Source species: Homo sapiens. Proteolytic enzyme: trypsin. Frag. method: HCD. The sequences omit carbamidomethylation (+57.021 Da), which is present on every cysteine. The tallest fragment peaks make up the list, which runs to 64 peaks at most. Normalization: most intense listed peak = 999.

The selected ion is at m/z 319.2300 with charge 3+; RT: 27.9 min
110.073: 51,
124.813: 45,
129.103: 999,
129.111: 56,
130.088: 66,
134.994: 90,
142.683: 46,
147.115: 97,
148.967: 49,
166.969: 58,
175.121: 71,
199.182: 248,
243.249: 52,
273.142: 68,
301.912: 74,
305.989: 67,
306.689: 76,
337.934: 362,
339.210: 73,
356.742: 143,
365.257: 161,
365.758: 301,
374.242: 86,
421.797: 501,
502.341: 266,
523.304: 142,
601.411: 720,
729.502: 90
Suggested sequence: IIKVKVQK
Estimated confidence: confident
Theoretical neutral mass: 954.6590 Da
Mass error: +9.6 ppm
Order not fixed by the main ion series: V6-Q7
Fragment annotation:
129.103 → y1-H2O+
601.411 → y5+
421.797 → y7++
502.341 → y4+
199.182 → a2+
365.257 → y6++
356.742 → y6-NH3++
147.115 → y1+
729.502 → y6+
374.242 → y3+
130.088 → y1-NH3+